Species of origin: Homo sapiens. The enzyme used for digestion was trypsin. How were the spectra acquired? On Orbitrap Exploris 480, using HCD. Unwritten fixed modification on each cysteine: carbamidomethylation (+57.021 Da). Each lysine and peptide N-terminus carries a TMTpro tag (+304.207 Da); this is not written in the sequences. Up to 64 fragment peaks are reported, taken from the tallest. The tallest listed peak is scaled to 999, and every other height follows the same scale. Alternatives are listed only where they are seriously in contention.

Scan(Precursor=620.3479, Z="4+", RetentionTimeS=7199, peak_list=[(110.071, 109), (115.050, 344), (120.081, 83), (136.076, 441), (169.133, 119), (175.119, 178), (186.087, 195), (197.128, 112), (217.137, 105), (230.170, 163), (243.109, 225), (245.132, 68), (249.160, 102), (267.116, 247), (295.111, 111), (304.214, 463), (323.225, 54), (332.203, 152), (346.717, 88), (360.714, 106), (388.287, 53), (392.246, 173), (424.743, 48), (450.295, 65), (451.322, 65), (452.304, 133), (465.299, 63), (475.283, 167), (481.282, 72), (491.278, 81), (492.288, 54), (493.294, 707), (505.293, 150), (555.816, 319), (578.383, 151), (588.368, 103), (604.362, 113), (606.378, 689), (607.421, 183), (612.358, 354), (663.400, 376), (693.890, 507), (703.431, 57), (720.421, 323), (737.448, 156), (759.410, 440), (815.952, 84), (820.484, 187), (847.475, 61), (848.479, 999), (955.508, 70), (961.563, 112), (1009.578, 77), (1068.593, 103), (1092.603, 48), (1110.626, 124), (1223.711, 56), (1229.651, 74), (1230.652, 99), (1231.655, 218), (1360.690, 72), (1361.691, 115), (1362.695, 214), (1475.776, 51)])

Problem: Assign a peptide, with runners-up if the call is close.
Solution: STIGGQIMYLTGMVDKR
Conf.: 99%

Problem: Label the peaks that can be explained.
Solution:
115.050 int(GG)
136.076 immonium Y
175.119 y1+
186.087 int(GQ)
217.137 int(IM-CO)
243.109 int(GGQ)
245.132 int(IM)
267.116 int(MY-CO)
295.111 int(MY)
304.214 y2++
392.246 b1+
465.299 a2+
475.283 b2-H2O+
493.294 b2+
505.293 y6++
555.816 y7++
578.383 a3+
588.368 b3-H2O+
606.378 b3+
607.421 y2+
612.358 y8++
663.400 b4+
693.890 y9++
720.421 b5+
759.410 y10++
815.952 y11++
820.484 a6+
848.479 b6+
961.563 b7+
1009.578 y6+
1092.603 b8+
1110.626 y7+
1223.711 y8+

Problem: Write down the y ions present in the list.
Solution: y1, y2, y6, y7, y8, y9, y10 and y11.